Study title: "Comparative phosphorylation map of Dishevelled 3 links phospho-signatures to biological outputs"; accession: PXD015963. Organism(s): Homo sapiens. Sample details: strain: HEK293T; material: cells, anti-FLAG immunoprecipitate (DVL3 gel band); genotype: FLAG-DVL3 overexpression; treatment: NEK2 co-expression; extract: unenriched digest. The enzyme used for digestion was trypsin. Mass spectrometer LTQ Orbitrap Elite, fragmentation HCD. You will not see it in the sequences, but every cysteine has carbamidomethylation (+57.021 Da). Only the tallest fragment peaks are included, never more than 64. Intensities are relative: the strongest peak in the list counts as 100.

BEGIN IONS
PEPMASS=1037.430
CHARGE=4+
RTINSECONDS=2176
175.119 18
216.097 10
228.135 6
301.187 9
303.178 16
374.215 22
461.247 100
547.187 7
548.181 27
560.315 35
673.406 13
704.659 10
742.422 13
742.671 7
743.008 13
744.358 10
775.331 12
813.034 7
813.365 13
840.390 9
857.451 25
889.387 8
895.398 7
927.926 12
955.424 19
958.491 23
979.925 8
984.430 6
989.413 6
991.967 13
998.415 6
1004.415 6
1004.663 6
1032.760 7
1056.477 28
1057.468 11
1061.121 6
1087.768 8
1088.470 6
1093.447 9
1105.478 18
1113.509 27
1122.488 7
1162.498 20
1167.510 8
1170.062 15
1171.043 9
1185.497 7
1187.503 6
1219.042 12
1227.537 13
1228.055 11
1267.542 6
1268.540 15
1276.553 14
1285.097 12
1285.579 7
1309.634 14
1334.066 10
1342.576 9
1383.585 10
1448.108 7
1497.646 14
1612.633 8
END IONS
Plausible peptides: {"TGGIGDSRPPSFHPHAGGGS[Phospho]QENLDNDT[Phospho]ETDS[Phospho]LVSAQR": 0.75, "TGGIGDSRPPSFHPHAGGGS[Phospho]QENLDNDTET[Phospho]DS[Phospho]LVSAQR": 0.05, "none of these": 0.20}
Positional isomers that this scan does not fully resolve.
Fragment assignments, taking the likeliest candidate: 461.247: y4; 560.315: y5; 1056.477: y9; 1113.509: b23-H3PO4^2; 857.451: y8-H3PO4; 958.491: y9-H3PO4; 374.215: y3; 1162.498: b23^2; 955.424: y8; 175.119: y1; 1105.478: b22^2; 303.178: y2; 1170.062: b24-H3PO4^2; 1268.540: y11-H3PO4; 1309.634: b13; 1276.553: b25^2; 1497.646: y13-H3PO4; 673.406: y6; 991.967: b21-H3PO4^2; 813.365: b24^3 isotope; 742.422: y7-H3PO4; 927.926: b20-H3PO4^2; 1219.042: b24^2; 775.331: b23^3; 1383.585: y12-H3PO4; 216.097: b3; 744.358: b8; 840.390: y7; 889.387: b26^3; 1167.510: y10-H2O; 1612.633: y14-H3PO4; 1185.497: y10; 813.034: b24^3; 1267.542: b25-H2O^2; 228.135: int. NL